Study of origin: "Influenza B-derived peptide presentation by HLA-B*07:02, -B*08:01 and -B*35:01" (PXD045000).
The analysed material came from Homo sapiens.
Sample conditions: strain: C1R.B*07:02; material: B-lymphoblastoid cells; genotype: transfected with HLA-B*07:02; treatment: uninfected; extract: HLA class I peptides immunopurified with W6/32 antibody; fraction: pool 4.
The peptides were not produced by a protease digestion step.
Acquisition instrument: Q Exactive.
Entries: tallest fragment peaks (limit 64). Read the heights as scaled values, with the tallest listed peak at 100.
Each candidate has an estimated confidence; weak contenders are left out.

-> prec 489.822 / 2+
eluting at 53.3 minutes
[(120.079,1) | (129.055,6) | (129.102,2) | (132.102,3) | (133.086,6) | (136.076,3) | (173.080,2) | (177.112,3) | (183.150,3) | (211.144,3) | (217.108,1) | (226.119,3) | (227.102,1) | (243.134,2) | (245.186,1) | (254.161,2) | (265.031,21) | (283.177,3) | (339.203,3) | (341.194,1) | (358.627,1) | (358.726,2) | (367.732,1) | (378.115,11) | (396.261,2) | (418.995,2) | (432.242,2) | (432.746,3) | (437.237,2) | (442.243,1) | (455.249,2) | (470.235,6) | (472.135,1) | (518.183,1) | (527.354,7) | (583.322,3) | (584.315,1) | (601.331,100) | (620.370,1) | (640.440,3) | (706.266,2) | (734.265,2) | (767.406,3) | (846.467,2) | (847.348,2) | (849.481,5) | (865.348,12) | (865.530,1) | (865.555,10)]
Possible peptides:
#1 LPQIPGKLL (confidence 90%)
Elemental formula: C47H83N11O11; Explained intensity: 13%; Bonds covered: 6 of 8; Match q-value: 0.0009; Source protein: Cullin-9 (CUL9, Q8IWT3); Residues: 248-256; Taxon: Homo sapiens
Peak identities: y1 = 132.102; a2 = 183.150; b2 = 211.144; y2 = 245.186; b3 = 339.203; b7-H2O 2+ = 358.726; b7 2+ = 367.732; y5 = 527.354; y6 = 640.440; y8 = 865.555